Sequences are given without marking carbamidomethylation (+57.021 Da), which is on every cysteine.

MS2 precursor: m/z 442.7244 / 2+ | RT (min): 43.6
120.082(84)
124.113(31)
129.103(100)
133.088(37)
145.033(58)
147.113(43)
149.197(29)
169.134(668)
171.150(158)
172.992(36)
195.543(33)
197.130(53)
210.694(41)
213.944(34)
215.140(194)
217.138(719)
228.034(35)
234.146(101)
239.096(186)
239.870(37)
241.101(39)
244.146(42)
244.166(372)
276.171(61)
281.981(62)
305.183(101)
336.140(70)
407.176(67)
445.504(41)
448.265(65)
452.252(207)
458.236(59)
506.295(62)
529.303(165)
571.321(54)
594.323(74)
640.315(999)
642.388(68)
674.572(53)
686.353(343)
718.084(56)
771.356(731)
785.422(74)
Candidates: {"IMGMFASK": "confident"}
Mods: none; Source protein: DNA polymerase delta subunit 3 (POLD3, Q15054); Position in protein: 192-199; Organism: Homo sapiens; Precursor neutral mass: 883.434 Da; Residues whose order the peaks leave open: G3-M4
Fragment assignments: 147.11 y1; 234.15 y2; 305.18 y3; 452.25 y4; 640.32 y6; 771.36 y7; 129.10 y1-H2O; 217.14 a2; 336.14 int. GMF; 407.18 int. GMFA; 120.08 immonium F

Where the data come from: The sample was obtained from Homo sapiens. Fragmentation was carried out by HCD.